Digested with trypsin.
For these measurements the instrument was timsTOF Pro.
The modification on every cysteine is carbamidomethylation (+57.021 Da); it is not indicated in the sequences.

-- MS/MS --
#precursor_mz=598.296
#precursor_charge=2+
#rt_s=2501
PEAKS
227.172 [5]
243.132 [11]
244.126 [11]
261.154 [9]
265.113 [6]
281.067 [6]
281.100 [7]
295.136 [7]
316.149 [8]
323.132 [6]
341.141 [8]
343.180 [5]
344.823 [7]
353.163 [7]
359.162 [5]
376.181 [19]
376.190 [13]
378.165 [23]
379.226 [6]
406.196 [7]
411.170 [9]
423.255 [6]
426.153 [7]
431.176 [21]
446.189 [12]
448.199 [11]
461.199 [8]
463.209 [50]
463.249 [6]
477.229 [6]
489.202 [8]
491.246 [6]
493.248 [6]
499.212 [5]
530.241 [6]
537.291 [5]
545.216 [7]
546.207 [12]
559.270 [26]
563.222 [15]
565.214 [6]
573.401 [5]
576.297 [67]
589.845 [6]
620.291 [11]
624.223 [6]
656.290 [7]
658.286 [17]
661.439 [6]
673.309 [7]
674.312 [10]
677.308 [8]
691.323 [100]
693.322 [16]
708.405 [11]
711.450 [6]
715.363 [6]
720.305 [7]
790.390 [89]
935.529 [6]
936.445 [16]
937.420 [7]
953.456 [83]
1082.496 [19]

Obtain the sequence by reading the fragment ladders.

Taking the precursor at m/z 598.296 with its charge of 2+, we get a neutral mass of 1194.577 Da.

y ions in order from the C-terminus, measured from water plus a proton (19.018):
y2 261.154: +242.136 = possibly E + L/I, or K + N
y3 376.181: +115.027 = D
y4 463.209: +87.028 = S
y5 576.297: +113.088 = L/I
y6 691.323: +115.026 = D
y7 790.390: +99.067 = V
y8 953.456: +163.066 = Y
y9 1082.496: +129.040 = E
Subtract the last y ion from the whole peptide (MH+): 113.09 = L/I

From the N-terminus, the b series, with one proton (1.007) as its origin:
b2 243.132: +242.125 = possibly E + L/I, or K + N
b3 406.196: +163.064 = Y
b5 620.291: +214.095 = possibly D + V

Result: LEYVDLSD[gap 242.136], incomplete where a mass is shown. Each L may be isoleucine.

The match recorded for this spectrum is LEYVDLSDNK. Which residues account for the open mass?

242.136: NK, 242.138 by calculation
The peptide's calculated mass is 1194.577 Da.

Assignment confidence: 99%
Fragment matches: b2 (243.132), y2-NH3 (244.126), y2 (261.154), internal-DLS (316.149), y3 (376.181), internal-YVD (378.165), b3 (406.196), internal-DLSD (431.176), y4-NH3 (446.189), y4 (463.209), y8^2+ (477.229), internal-YVDL (491.246), y5-NH3 (559.270), y5 (576.297), b5 (620.291), y6-H2O (673.309), y6 (691.323), b6-H2O (715.363), y7 (790.390), y8 (953.456), y9 (1082.496)